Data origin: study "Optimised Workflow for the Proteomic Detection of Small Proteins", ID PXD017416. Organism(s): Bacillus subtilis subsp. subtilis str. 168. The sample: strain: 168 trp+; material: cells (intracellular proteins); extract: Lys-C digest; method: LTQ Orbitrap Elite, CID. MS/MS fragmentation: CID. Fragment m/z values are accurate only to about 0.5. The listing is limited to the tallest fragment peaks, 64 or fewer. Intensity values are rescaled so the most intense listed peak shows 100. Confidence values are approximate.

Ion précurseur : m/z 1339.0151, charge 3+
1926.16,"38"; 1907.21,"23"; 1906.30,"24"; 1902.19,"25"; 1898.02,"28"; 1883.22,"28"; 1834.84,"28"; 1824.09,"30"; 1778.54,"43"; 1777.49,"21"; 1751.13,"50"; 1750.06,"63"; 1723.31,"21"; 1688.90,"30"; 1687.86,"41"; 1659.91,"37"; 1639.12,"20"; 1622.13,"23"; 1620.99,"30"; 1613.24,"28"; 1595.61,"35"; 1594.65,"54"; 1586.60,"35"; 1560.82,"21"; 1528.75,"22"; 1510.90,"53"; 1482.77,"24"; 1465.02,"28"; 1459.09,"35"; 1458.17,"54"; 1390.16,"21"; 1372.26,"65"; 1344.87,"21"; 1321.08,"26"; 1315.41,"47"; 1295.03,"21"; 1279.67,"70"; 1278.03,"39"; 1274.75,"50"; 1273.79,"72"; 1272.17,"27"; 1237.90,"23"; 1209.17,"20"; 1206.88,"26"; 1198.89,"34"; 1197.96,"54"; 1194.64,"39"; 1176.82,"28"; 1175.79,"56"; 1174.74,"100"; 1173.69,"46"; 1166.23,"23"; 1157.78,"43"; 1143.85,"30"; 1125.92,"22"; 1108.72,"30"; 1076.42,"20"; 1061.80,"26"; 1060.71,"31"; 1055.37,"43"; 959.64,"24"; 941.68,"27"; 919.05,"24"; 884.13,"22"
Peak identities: 959.64 -> y9, 1060.71 -> y10 +T, 1174.74 -> y11 +N, 1273.79 -> y12 +V, 1344.87 -> y13 +A, 1458.17 -> y14 +I, 1620.99 -> y15 +Y, 1750.06 -> y16 +E, 1906.30 -> y18 +GV, 1510.90 -> y27^2+, 1824.09 -> y35^2+, 1902.19 -> y37^2+ +GV, 1639.12 -> b17, 1279.67 -> b25^2+, 1528.75 -> b30^2+, 1586.60 -> b31^2+ +D, 1834.84 -> b36^2+, 941.68 -> b19^2+ or y9-H2O, 1061.80 -> y10 13C, 1175.79 -> y11 13C, 1274.75 -> y12 13C, 1459.09 -> y14 13C, 1751.13 -> y16 13C, 1907.21 -> y18 13C
Leading candidate: VIGVGGGGNNAVNRMIENEVQ[Deamidated]GVEYIAVNTDAQALNLSK (prob. 30%); VIGVGGGGNNAVNRMIEN[Deamidated]EVQGVEYIAVNTDAQALNLSK (prob. 30%); VIGVGGGGNNAVN[Deamidated]RMIENEVQGVEYIAVNTDAQALNLSK (prob. 10%); VIGVGGGGNN[Deamidated]AVNRMIENEVQGVEYIAVNTDAQALNLSK (prob. 10%)
These differ only in where the modification sits.